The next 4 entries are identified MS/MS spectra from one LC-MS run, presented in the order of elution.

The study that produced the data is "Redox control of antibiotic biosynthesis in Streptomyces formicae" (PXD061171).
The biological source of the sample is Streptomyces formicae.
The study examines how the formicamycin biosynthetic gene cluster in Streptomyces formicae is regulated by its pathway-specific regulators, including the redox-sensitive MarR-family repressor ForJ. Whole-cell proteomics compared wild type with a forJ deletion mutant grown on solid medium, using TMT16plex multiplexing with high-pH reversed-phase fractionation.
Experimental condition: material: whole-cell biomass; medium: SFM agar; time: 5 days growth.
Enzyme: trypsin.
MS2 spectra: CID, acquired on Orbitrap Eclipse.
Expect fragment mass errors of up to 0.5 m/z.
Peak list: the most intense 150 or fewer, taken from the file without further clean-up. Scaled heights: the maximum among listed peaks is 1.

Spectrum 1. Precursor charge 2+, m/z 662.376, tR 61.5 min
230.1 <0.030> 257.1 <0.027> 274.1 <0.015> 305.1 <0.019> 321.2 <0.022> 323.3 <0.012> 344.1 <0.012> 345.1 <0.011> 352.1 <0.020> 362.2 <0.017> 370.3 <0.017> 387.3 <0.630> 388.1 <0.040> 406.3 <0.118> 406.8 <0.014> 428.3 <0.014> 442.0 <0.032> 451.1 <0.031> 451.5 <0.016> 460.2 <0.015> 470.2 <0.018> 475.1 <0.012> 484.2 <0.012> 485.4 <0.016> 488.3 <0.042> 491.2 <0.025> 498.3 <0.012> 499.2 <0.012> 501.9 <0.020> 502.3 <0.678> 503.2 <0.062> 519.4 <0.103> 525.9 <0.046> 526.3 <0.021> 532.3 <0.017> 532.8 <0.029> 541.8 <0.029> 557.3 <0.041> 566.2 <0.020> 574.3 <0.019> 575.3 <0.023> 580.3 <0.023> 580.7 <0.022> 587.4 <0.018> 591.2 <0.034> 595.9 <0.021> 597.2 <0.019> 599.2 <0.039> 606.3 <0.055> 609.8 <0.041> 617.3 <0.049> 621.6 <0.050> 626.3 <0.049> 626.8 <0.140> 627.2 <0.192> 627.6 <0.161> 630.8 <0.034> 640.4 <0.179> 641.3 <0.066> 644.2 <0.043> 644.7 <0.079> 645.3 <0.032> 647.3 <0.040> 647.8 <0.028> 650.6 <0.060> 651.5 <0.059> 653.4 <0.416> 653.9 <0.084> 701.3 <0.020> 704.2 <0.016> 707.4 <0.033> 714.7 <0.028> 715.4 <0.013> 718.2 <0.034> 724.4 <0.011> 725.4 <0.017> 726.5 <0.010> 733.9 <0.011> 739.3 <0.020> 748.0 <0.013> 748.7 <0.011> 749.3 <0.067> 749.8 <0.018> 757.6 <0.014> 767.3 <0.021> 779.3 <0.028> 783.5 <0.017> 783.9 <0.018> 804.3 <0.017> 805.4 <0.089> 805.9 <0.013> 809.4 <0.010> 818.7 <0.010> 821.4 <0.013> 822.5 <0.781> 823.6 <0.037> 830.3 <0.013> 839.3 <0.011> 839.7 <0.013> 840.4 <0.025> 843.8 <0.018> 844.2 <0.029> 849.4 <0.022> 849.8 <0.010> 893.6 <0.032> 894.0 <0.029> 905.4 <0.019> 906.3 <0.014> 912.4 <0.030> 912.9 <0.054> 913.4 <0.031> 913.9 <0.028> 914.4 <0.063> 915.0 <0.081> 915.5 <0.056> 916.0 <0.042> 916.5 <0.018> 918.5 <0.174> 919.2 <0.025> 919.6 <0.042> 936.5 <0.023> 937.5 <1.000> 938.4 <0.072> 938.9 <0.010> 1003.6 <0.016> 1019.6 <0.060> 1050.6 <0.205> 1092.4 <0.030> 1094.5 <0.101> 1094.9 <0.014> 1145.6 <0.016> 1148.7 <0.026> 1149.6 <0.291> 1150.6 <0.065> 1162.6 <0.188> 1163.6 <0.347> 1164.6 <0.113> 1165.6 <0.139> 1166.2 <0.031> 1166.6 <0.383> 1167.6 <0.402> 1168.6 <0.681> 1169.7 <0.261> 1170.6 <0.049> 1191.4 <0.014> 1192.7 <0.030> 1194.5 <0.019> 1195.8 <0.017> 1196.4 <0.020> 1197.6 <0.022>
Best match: [+304.2071]-TLSTDDLVR
Conf.: 99%
Source protein: Fructose-1,6-bisphosphatase (KY5_5173c, A0A291QEP9)
Residues: 270-278
Observed mass: 1322.737 Da
Ions assigned: 387.3: y3, 388.1: y3 iso1, 406.3: b1, 502.3: y4, 503.2: y4 iso1, 519.4: b2, 606.3: b3, 617.3: y5, 653.4: prec-H2O^2, 707.4: b4, 805.4: y7, 822.5: b5, 823.6: b5 iso1, 918.5: y8, 937.5: b6, 938.4: b6 iso1, 1050.6: b7, 1149.6: b8, 1150.6: b8 iso1

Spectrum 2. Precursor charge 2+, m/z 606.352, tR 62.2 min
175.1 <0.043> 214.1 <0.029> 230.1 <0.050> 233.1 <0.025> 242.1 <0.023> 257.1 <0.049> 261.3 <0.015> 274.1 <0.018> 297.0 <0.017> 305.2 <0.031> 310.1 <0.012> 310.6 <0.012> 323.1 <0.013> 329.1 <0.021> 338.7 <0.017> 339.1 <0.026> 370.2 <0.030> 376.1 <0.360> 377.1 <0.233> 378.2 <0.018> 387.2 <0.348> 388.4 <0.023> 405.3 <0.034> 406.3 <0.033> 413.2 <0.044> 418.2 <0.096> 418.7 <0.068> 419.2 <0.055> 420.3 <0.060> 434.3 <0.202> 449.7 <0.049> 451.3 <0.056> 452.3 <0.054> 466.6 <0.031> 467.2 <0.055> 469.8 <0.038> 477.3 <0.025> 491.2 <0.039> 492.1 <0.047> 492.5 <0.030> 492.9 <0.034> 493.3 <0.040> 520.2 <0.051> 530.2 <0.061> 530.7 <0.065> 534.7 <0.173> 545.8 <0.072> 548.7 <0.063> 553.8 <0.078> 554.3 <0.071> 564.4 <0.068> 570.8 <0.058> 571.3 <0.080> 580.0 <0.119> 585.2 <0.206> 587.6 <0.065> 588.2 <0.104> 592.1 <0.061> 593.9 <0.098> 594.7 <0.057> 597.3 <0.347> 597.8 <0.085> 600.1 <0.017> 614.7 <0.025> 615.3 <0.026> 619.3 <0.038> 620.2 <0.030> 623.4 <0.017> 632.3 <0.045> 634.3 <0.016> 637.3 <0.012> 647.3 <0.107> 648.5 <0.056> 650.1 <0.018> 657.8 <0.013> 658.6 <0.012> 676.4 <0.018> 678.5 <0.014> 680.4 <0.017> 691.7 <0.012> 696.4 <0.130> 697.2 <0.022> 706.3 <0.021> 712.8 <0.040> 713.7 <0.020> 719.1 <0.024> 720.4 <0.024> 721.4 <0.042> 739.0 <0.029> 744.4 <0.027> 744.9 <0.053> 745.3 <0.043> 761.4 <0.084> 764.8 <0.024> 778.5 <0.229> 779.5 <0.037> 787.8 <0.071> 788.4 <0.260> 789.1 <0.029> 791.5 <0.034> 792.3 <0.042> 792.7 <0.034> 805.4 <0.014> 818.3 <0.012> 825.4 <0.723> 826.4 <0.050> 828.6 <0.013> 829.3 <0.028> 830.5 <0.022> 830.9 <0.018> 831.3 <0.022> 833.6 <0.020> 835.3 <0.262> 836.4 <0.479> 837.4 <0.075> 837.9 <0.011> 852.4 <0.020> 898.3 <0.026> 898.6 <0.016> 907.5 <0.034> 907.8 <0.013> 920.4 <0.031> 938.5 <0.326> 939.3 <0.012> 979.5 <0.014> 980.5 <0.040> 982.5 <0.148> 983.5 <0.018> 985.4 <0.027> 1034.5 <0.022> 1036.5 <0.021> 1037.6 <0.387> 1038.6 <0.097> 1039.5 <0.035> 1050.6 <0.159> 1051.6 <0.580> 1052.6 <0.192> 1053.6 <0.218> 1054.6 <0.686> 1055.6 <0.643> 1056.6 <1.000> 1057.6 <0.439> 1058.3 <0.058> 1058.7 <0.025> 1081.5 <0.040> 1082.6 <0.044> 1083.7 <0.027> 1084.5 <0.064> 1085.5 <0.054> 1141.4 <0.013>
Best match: [+304.2071]-EYVEIVR
Conf.: 99%
Observed mass: 1210.689 Da
Ions assigned: 175.1: y1, 257.1: y2-NH3, 370.2: y3-NH3, 387.2: y3, 388.4: y3 iso1, 434.3: b1, 615.3: y5, 696.4: b3, 697.2: b3 iso1, 761.4: y6-NH3, 778.5: y6, 779.5: y6 iso1, 825.4: b4, 826.4: b4 iso1, 938.5: b5, 1037.6: b6, 1038.6: b6 iso1

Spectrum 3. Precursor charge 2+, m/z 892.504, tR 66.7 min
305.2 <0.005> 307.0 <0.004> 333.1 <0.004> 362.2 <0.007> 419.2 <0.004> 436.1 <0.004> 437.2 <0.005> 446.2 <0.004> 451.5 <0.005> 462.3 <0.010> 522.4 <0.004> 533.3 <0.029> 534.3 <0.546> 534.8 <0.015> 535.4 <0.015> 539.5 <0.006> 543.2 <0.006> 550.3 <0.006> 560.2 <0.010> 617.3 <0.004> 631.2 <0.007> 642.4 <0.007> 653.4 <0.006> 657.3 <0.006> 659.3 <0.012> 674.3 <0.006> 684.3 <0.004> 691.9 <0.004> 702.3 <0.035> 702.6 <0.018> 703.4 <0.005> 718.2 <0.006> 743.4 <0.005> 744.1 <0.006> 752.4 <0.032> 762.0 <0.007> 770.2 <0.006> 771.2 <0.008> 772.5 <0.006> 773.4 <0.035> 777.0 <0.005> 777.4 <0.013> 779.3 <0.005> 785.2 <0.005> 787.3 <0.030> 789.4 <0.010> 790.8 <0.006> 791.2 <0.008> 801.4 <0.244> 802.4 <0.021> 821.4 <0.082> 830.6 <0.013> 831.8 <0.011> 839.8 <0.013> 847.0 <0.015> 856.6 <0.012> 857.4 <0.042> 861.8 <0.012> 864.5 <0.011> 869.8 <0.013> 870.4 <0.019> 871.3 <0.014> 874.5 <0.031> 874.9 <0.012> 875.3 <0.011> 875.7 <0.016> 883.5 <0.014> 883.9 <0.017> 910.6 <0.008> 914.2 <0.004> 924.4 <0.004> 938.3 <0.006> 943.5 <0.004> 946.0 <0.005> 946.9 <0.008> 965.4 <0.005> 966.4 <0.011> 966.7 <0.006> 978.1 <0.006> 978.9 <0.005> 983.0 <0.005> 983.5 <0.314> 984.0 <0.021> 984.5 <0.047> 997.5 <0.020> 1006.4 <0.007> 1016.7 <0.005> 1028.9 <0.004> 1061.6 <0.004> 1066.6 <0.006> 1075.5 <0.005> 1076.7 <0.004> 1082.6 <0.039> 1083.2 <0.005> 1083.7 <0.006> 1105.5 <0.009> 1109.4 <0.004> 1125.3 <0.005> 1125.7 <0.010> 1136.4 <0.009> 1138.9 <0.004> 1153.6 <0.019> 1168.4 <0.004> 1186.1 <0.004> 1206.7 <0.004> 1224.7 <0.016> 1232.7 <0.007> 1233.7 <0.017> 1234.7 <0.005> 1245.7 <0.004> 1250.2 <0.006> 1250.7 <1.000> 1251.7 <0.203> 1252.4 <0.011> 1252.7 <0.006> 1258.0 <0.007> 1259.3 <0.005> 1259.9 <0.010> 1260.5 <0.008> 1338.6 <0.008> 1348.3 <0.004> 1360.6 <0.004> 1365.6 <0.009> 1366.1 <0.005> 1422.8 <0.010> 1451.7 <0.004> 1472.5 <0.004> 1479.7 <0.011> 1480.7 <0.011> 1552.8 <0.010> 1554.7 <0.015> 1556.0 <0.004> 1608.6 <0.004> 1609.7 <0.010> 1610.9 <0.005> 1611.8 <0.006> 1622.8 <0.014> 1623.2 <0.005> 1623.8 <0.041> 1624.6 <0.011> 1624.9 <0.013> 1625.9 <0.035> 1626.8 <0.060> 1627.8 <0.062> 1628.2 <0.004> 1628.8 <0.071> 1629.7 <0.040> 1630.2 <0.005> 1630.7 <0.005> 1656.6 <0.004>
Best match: [+304.2071]-GGDPAVPVQVNLTGR
Conf.: 99%
Source protein: Glycosyl hydrolase family 98 putative carbohydrate-binding module domain-containing protein (KY5_3853, A0A291QAY6)
Residues: 619-633
Observed mass: 1782.993 Da
Ions assigned: 534.3: b3, 702.3: b5, 773.4: a6, 787.3: y7, 801.4: b6, 802.4: b6 iso1, 983.5: y9, 997.5: b8, 1082.6: y10, 1250.7: y12, 1251.7: y12 iso1

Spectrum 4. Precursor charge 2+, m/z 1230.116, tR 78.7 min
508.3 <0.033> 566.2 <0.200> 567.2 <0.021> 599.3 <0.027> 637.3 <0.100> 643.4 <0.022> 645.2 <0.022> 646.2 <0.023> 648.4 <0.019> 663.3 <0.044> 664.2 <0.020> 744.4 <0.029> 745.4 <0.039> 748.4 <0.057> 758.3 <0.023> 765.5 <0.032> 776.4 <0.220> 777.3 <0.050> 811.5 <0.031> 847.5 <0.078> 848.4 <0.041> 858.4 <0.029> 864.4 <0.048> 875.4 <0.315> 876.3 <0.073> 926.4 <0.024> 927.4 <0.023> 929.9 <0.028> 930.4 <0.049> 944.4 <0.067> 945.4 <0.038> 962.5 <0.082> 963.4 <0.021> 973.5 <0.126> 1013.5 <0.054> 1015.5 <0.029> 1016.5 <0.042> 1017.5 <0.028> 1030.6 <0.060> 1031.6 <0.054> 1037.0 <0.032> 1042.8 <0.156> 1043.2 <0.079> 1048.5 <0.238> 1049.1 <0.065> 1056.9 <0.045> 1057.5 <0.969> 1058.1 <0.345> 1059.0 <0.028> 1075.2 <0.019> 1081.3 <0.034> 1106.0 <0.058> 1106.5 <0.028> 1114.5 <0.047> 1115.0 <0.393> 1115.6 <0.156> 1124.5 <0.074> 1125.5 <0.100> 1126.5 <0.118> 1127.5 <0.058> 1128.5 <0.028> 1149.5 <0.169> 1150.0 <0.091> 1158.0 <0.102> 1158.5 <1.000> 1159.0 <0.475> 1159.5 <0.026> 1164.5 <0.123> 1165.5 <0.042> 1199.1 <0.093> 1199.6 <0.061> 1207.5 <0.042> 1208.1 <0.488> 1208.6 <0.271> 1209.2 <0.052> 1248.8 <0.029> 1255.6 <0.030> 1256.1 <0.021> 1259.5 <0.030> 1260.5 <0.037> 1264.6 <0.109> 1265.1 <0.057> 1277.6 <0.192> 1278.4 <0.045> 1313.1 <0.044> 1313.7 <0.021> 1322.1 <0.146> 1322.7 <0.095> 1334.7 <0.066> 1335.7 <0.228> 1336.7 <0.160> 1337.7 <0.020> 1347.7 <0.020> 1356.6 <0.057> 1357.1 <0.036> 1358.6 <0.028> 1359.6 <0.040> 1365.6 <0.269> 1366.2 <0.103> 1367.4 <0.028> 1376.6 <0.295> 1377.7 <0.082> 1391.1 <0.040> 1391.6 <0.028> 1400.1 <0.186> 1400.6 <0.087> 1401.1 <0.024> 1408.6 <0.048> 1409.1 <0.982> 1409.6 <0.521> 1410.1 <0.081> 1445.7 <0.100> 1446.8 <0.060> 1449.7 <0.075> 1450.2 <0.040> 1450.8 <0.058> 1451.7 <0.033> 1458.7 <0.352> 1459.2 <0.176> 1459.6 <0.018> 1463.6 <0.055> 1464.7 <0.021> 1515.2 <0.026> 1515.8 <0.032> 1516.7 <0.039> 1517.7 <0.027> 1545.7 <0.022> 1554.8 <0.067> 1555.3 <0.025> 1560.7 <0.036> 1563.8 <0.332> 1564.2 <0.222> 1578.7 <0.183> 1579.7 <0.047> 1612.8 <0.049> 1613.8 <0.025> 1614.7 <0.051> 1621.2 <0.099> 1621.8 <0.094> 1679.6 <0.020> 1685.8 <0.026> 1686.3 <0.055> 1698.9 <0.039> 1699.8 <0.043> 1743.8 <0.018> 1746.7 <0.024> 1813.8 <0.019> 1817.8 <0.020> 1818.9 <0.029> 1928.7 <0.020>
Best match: [+304.2071]-VENAEYDGYVASITPEELR
Conf.: 90%
Source protein: Pyruvate dehydrogenase E1 component alpha subunit (KY5_4133, A0A291QBR9)
Residues: 48-66
Observed mass: 2458.217 Da
Ions assigned: 643.4: y5, 744.4: y6, 847.5: b5, 848.4: b5 iso1, 944.4: y8, 945.4: y8 iso1, 1015.5: y9, 1115.0: y10, 1125.5: b7, 1164.5: b8-H2O, 1277.6: y11, 1278.4: y11 iso1, 1334.7: y12, 1449.7: y13, 1515.8: b11, 1612.8: y14, 1613.8: y14 iso1, 1698.9: b13-NH3, 1699.8: b13-NH3 iso1